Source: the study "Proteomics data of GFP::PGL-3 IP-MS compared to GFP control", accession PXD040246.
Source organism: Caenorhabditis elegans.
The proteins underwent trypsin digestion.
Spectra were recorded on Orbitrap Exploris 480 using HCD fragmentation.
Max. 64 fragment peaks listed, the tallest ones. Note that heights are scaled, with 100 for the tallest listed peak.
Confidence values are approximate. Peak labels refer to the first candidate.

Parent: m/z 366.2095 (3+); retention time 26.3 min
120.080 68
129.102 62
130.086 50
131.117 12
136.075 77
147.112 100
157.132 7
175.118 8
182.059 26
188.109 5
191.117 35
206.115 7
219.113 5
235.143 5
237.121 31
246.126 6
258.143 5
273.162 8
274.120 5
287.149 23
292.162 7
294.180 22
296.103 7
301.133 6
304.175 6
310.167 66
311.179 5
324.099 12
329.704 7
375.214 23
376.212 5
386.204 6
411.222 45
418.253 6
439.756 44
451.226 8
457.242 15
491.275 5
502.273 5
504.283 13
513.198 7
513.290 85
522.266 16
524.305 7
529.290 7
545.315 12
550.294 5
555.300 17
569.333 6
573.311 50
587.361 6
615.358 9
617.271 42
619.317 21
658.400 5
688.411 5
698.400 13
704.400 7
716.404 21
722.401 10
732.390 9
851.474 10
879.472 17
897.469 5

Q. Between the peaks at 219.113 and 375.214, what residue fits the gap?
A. The spacing comes out at 156.101. That corresponds to arginine (R), residue mass 156.101.

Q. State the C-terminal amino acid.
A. It is lysine (K).

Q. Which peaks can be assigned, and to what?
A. y1 +K 147.112; y3 +TY 411.222; y3++ 206.115; y4 +I 524.305; y6 +PT 722.401; y7++ +R 439.756; y8++ +F 513.290; b2 +AF 219.113; b3 +R 375.214; b3++ 188.109; b5 +PT 573.311; y1-H2O 129.102; y1-NH3 130.086; y2-H2O 292.162; y5-H2O++ 304.175; y6-H2O 704.400; y8-H2O++ 504.283; b5-H2O 555.300; a2 191.117; a5 545.315; internal FRPT 502.273; imm F 120.080; imm Y 136.075

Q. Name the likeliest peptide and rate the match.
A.
* AFRPTITYK [99%]

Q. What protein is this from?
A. SAC3/GANP/THP3 conserved domain-containing protein (hpo-10, H2KZ29), residues 598 to 606.

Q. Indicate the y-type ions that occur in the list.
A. y1, y3, y4, y6, y7 and y8.